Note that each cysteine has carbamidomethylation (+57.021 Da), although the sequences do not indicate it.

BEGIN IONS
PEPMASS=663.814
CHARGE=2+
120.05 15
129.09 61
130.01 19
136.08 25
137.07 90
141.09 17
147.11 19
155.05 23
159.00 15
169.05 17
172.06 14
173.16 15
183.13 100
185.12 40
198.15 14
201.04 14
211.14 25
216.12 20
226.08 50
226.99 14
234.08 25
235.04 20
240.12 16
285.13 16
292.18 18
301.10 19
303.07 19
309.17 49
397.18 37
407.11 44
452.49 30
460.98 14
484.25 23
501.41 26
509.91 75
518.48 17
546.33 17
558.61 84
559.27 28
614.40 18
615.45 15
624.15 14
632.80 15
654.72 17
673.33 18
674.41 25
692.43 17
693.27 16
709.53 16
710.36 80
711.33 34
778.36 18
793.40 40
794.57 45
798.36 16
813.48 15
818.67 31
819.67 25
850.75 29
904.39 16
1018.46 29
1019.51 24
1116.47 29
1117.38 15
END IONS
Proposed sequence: PIPQT[Phospho]PESAGNK[Label:13C(6)15N(2)] [98%]
Modifications: phosphorylation on T5 and a heavy SILAC label on K12
Theoretical neutral mass: 1325.6108 Da
Cleavages seen: 5 of 11
Protein match: Nuclear pore complex protein Nup98-Nup96 (NUP98, P52948)
Neutral mass: 1325.613 Da
Stretches of unproven order: P1-I2, P3-T5, P6-E7, A9-N11
Annotation: y1 at 155.05; y4 at 397.18; y5 at 484.25; y7 at 710.36; y10 at 1116.47; y10++ at 558.61; b2 at 211.14; y1-H2O at 137.07; y7-H2O at 692.43; y8-H3PO4 at 793.40; y10-H3PO4 at 1018.46; a2 at 183.13; precursor-H2O++ at 654.72; y7 M+1 at 711.33; y10 M+1 at 1117.38

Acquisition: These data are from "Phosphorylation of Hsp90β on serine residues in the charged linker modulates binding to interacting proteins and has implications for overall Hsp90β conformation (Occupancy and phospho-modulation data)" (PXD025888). Species: Homo sapiens. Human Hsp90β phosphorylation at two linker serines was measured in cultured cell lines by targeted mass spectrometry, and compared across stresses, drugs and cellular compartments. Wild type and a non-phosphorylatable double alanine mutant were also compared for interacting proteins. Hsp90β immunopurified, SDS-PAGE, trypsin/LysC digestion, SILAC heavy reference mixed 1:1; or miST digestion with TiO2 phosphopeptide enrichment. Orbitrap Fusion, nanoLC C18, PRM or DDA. Note that the instrument was Orbitrap Fusion. Fragment masses are of low resolution, good to about 0.5 m/z.